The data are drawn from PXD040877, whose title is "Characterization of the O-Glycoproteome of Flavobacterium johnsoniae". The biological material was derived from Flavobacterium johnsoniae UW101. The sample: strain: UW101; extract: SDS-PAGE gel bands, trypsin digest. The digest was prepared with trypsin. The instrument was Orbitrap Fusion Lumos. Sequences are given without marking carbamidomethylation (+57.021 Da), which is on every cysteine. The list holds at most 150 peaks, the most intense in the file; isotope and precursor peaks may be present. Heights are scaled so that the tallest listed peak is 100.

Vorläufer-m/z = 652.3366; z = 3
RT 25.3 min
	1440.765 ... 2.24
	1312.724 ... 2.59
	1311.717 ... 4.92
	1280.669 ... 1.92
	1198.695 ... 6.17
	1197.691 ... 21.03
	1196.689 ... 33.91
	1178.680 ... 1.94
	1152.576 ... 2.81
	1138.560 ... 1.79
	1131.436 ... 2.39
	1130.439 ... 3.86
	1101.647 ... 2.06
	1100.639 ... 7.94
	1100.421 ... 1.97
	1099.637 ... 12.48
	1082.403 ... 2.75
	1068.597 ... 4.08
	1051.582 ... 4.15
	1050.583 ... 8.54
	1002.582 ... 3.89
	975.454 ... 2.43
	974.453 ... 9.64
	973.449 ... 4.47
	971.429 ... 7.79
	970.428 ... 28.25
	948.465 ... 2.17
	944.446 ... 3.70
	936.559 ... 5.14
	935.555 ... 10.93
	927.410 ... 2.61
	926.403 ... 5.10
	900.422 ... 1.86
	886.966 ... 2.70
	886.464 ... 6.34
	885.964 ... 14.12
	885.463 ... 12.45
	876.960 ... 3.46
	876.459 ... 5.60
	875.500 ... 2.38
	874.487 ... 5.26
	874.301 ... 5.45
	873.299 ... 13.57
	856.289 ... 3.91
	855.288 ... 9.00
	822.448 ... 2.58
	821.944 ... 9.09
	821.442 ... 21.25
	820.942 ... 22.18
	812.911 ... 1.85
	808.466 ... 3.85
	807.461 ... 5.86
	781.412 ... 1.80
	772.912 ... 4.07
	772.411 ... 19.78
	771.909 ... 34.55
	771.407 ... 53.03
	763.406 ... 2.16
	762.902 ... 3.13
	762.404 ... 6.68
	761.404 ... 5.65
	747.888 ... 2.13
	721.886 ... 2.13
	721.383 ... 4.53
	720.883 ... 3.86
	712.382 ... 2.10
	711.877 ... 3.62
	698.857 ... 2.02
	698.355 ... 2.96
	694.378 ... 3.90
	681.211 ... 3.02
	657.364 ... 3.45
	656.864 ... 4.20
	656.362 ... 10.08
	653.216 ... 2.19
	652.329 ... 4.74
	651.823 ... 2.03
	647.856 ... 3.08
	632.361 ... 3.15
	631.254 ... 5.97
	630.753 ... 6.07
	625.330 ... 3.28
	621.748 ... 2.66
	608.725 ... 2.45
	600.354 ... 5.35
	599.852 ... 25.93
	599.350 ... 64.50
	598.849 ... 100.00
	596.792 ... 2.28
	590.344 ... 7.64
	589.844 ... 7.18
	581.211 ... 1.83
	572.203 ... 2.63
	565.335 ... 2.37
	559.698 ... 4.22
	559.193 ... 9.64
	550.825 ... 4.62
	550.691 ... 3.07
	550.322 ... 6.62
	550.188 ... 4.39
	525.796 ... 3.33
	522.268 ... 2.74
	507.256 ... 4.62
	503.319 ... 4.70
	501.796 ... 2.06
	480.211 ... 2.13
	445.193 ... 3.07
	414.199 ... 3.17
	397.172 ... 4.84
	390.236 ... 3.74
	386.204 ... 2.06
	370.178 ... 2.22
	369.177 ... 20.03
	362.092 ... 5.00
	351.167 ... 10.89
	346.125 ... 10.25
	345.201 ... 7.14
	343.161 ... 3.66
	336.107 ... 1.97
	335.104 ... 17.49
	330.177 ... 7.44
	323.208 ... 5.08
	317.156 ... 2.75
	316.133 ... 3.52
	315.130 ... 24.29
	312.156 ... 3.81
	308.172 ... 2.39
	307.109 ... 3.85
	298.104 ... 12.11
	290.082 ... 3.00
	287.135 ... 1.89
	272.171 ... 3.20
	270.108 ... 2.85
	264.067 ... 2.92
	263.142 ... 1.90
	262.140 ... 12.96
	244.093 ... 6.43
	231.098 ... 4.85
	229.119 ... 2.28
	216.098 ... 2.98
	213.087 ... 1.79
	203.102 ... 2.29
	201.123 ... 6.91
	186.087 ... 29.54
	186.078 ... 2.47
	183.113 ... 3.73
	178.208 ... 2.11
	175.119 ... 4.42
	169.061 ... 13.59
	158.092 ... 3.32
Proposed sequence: ANEVTEDPPKIEELKDK, near certain, 99%
Molecular formula: C84H139N21O32
Monoisotopic mass: 1953.9895 Da
Precursor error: -0.8 ppm
Explained intensity: 69%
Bonds covered: 14 of 16
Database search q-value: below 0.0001
Source protein: TonB family protein (Fjoh_0490, A5FMP1)
Measured neutral mass: 1953.988 Da
Order not fixed by the main ion series: A1-N2, D16-K17
Interpreted peaks:
ion	m/z
a2	158.09
b2-NH3	169.06
internal VT-H2O	183.11
b2	186.09
internal VT	201.12
internal TE-CO	203.10
internal DP	213.09
internal NE-CO	216.10
internal EV	229.12
internal TE	231.10
internal NE	244.09
y2	262.14
y2 iso1	263.14
a3	287.14
b3-NH3	298.10
y5-NH3++	308.17
b3	315.13
b3 iso1	316.13
internal PPK	323.21
internal NEV	343.16
internal TED	346.13
a4	386.20
y3	390.24
b4-NH3	397.17
b4	414.20
internal VTED	445.19
y8++	501.80
y4	503.32
y9++	550.32
y9++ iso1	550.83
internal PPKIE	565.34
y10-H2O++	589.84
y10-H2O++ iso1	590.34
y10++	598.85
y10++ iso1	599.35
y10++ iso2	599.85
y10++ iso3	600.35
y5	632.36
y11++	656.36
y11++ iso1	656.86
y11++ iso2	657.36
internal PPKIEE	694.38
y12-H2O++	711.88
y12-H2O++ iso1	712.38
y12++	720.88
y12++ iso1	721.38
y12++ iso2	721.89
y6	761.40
y13-H2O++	762.40
y13-H2O++ iso1	762.90
y13-H2O++ iso2	763.41
y13++	771.41
y13++ iso1	771.91
y13++ iso2	772.41
y13++ iso3	772.91
y14++	820.94
y14++ iso1	821.44
y14++ iso2	821.94
y14++ iso3	822.45
y7	874.49
y15-H2O++	876.46
y15-H2O++ iso1	876.96
y15++	885.46
y15++ iso1	885.96
y15++ iso2	886.46
y15++ iso3	886.97
y8	1002.58
y9	1099.64
y9 iso1	1100.64
y9 iso2	1101.65
y10-H2O	1178.68
y10	1196.69
y10 iso1	1197.69
y10 iso2	1198.70
y11	1311.72
y11 iso1	1312.72
y12	1440.77